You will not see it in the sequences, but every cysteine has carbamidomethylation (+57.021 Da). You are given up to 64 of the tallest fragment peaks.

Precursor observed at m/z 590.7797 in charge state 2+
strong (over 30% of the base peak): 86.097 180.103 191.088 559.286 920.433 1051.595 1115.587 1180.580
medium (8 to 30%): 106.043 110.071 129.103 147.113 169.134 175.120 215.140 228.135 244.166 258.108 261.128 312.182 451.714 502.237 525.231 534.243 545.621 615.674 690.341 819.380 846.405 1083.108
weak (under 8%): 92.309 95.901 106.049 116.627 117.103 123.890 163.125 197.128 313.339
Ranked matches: {"LM[+15.9949]TEEEKER": "high, 99%"}
Elemental formula: C47H81N13O20S; Calculated mass: 1179.5442 Da; Intensity explained: 29%; Cleavages seen: 5 of 8; Species: Streptomyces rimosus; Observed mass: 1179.545 Da; Order taken from the database: E5-E8
Peak annotations:
m/z 920.433: y7
m/z 86.097: imm L/I
m/z 690.341: y5
m/z 502.237: y8-CH4SO^2
m/z 819.380: y6
m/z 175.120: y1
m/z 525.231: y8-H2O^2
m/z 261.128: b2
m/z 451.714: y7-H2O^2
m/z 534.243: y8^2
m/z 197.128: b2-CH4SO

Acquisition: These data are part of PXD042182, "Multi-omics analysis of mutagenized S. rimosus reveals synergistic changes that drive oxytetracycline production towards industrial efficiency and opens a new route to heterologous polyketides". The sample is from Streptomyces rimosus subsp. rimosus. Sample details: material: cells. The digestion used trypsin. Recorded on Q Exactive HF. Processing: isotope clusters collapsed and converted to charge 1; other peaks left as measured.